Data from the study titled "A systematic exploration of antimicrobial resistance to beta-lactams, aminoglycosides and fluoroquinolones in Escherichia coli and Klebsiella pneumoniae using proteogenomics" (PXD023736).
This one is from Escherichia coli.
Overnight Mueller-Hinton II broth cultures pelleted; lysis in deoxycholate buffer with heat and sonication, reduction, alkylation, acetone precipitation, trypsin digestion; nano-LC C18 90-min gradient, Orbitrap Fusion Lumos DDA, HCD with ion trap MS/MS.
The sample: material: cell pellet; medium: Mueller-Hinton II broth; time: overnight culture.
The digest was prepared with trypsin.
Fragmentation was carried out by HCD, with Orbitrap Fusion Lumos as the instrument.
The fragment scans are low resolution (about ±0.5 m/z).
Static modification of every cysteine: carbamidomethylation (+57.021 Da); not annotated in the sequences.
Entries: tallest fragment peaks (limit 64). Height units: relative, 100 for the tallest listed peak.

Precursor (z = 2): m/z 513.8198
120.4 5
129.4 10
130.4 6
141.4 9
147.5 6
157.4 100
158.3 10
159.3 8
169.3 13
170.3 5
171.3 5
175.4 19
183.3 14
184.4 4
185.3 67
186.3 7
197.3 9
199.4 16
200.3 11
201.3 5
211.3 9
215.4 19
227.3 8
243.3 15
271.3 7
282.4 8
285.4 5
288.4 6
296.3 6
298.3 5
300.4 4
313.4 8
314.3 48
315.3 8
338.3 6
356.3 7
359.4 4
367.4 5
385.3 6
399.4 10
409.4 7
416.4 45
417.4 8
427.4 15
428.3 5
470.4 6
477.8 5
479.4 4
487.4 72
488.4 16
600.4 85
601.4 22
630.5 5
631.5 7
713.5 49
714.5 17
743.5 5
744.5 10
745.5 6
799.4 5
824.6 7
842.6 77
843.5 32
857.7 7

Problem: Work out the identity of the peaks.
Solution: 157.4 = a2 or y1-H2O, 175.4 = y1, 185.3 = b2, 271.3 = y2-NH3, 288.4 = y2, 296.3 = b3-H2O, 314.3 = b3, 359.4 = y3, 399.4 = a4 or y4-NH3, 409.4 = b4-H2O, 416.4 = y4, 417.4 = y4 isotope, 427.4 = b4, 428.3 = b4 isotope, 470.4 = y5-NH3, 487.4 = y5, 488.4 = y5 isotope, 600.4 = y6, 601.4 = y6 isotope, 713.5 = y7, 714.5 = y7 isotope, 842.6 = y8, 843.5 = y8 isotope

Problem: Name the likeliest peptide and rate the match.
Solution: AIEIIAGALR
Probability correct: 99%

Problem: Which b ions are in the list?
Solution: b2, b3 and b4.

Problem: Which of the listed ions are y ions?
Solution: y1, y2, y3, y4, y5, y6, y7 and y8.